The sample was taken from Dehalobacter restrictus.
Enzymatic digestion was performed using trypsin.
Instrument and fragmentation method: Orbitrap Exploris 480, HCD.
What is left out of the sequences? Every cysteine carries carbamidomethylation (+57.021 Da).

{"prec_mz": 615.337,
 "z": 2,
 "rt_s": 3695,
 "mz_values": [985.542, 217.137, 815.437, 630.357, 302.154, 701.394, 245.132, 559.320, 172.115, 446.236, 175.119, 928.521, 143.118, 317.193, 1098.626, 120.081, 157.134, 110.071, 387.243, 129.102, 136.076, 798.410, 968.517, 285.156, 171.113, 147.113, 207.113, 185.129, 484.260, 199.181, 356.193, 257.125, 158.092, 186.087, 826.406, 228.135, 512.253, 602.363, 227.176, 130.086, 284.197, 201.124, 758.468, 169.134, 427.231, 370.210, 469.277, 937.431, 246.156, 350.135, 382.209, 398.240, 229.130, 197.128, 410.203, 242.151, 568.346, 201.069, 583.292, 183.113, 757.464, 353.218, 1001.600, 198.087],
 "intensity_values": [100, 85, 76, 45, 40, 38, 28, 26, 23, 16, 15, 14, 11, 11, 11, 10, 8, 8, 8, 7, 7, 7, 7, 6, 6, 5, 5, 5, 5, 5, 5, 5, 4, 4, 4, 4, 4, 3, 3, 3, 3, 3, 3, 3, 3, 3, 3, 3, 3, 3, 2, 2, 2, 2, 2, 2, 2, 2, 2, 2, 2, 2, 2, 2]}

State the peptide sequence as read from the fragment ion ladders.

The precursor at m/z 615.337, charge 2+, has a neutral mass of 1228.659 Da.

y series, read from the C-terminus, beginning at water plus a proton (19.018):
y1 175.119: +156.101 = R
y2 246.156: +71.037 = A
y3 317.193: +71.037 = A
y4 446.236: +129.043 = E
y5 559.320: +113.084 = L/I
y6 630.357: +71.037 = A
y7 701.394: +71.037 = A
y8 815.437: +114.043 = N
y9 928.521: +113.084 = L/I
y10 985.542: +57.021 = G
y11 1098.626: +113.084 = L/I
The whole peptide (MH+) lies 131.04 above the last y ion, matching M

Beginning at a proton (1.007), read the b ions from the N-terminus:
b2 245.132: +244.125 = a mass that would fit F + P, or L/I + M
b3 302.154: +57.022 = G

With a calculated mass of 1228.660 Da, MLGLNAAIEAAR is the matched peptide. The steps do not tell L from I, so the letters chosen there are not shown by the ladders.

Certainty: secure
Fragment matches: 143.12 -> LG-CO internal; 158.09 -> y1-NH3; 171.11 -> LG internal; 175.12 -> y1; 186.09 -> NA internal; 217.14 -> a2; 228.14 -> LN internal; 229.13 -> y2-NH3; 245.13 -> b2; 246.16 -> y2; 257.13 -> NAA internal; 284.20 -> LGL internal; 285.16 -> GLN internal; 302.15 -> b3; 317.19 -> y3; 356.19 -> GLNA internal; 370.21 -> LNAA internal; 446.24 -> y4; 512.25 -> b5-NH3; 559.32 -> y5; 583.29 -> b6-NH3; 630.36 -> y6; 701.39 -> y7; 798.41 -> y8-NH3; 815.44 -> y8; 928.52 -> y9; 968.52 -> y10-NH3; 985.54 -> y10; 1098.63 -> y11
Probable co-eluting peptide: LAGGVAVIQVGAATETEMK, charge 3, m/z 615.66; its peaks: 147.11 -> y1; 185.13 -> b2; 242.15 -> b3; 398.24 -> b5; 469.28 -> b6; 568.35 -> b7; 937.43 -> y9